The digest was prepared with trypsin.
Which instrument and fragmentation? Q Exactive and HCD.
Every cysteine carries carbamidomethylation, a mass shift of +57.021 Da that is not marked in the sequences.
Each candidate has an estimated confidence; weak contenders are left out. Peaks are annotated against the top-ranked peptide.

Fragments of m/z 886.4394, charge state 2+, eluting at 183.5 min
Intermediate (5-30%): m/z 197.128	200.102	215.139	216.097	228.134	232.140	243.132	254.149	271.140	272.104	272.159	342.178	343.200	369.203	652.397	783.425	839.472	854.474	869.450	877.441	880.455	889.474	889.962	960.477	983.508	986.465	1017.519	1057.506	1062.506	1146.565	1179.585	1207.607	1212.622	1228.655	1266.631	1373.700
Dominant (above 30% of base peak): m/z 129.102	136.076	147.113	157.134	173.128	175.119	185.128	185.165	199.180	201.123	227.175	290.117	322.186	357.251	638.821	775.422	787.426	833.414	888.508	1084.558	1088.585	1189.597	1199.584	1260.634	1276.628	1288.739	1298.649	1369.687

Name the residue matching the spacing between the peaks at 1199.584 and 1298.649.
Between the peaks lies a gap of 99.065, matching valine (V), for which the residue mass is 99.068.

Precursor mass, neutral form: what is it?
1770.864 Da, calculated as (m/z − 1.00728) × 2.

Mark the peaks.
mz,ion
175.119,y1+
232.140,y2+
369.203,y3+
783.425,y7+
854.474,y8+
983.508,y9+
1084.558,y10+
1199.584,y11+
1298.649,y12+
1369.687,y13+
290.117,b3+
272.104,b3-H2O+
877.441,prec-H2O++
254.149,internal SAL-H2O
272.159,internal SAL
343.200,internal SALA

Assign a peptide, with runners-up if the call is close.
* MSALAVDTEAMGLIHGR (90%)

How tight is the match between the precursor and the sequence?
The expected m/z is 886.4451, making the error -6.4 ppm.

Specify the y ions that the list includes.
y1, y2, y3, y7, y8, y9, y10, y11, y12 and y13.

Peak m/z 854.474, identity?
m/z 854.474 is due to y8+, that is, the last 8 residues (AMGLIHGR), charge 1+.